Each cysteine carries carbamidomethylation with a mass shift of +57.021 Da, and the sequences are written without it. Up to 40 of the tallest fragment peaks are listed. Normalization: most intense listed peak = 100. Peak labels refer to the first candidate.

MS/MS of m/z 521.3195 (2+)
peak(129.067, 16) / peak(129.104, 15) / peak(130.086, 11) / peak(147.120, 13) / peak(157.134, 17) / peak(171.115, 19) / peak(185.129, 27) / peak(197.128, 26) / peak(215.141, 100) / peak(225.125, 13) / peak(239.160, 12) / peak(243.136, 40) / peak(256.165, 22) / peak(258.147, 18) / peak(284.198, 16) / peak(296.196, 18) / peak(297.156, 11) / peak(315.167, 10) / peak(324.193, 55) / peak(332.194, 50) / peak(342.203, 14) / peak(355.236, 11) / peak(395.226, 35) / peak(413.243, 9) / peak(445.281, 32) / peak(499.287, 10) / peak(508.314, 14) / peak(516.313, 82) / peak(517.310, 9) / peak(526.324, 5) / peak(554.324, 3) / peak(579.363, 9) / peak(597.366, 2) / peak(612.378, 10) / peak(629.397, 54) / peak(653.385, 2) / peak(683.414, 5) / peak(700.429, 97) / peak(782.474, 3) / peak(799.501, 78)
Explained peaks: 130.086 y1-NH3 | 157.134 int. AL-CO | 171.115 int. VA | 185.129 int. AL | 215.141 a2 | 225.125 b2-H2O | 243.136 b2 | 256.165 int. ALA | 258.147 y2-NH3 | 284.198 int. IVA | 315.167 y3-NH3 | 324.193 b3-H2O | 332.194 y3 | 342.203 b3 | 355.236 int. VALA | 395.226 b4-H2O | 413.243 b4 | 445.281 y4 | 499.287 y5-NH3 | 508.314 b5-H2O | 516.313 y5 | 526.324 b5 | 597.366 b6 | 612.378 y6-NH3 | 629.397 y6 | 683.414 y7-NH3 | 700.429 y7 | 782.474 y8-NH3 | 799.501 y8
Call: EIVALALGQK - firm, 99%
Chemical formula: C47H84N12O14 | Bond coverage: 6 of 9 | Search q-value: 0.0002 | Order not shown by the fragments: E1-I2, G8-K10

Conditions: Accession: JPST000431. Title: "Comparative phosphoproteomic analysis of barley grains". Experimental condition: organism: Hordeum vulgare; material: seed embryo; extract: phosphopeptide enrichment (HAMMOC). Protease used: trypsin. The data come from TripleTOF 5600.